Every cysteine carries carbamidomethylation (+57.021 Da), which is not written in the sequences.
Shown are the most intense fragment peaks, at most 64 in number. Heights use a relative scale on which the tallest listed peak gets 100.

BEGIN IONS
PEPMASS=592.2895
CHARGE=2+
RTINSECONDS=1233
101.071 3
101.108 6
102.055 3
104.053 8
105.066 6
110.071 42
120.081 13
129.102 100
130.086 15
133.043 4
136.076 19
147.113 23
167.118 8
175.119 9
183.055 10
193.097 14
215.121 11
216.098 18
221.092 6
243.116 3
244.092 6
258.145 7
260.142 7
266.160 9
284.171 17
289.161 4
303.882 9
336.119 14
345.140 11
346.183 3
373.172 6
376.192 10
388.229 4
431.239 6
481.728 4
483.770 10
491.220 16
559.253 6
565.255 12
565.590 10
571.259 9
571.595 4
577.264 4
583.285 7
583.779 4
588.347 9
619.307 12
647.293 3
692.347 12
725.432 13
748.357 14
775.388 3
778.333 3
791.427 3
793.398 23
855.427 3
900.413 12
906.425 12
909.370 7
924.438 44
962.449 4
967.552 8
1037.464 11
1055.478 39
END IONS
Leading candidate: KMMTGGFFHK
Certainty: very strong
PTMs: none
Formula: C54H82N14O12S2
Theoretical neutral mass: 1182.5678 Da
Explained intensity: 58%
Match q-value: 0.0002
Organism: Homo sapiens
Order not fixed by the main ion series: G5-F7
Peak annotations: 129.10 y1-H2O | 924.44 y8 | 110.07 Imm-H | 1055.48 y9 | 147.11 y1 | 793.40 y7 | 216.10 internal TGG | 284.17 y2 | 130.09 y1-NH3 | 120.08 Imm-F | 692.35 y6 | 906.43 y8-H2O | 900.41 b8 | 1037.46 b9 | 266.16 y2-H2O | 104.05 Imm-M | 583.29 prec-H2O^2 | 260.14 b2 | 101.11 a1 | 373.17 b3-H2O | 431.24 y3 | 583.78 prec-NH3^2 | 775.39 y7-H2O | 243.12 b2-NH3

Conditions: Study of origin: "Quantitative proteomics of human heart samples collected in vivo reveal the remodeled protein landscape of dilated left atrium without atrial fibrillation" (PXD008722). Taxon: Homo sapiens. Recorded for this sample: material: right atrium biopsy; clinical group: mitral valve regurgitation; fraction: 6. Protease for the digest: trypsin. The spectra come from Q Exactive, and fragmentation was by HCD.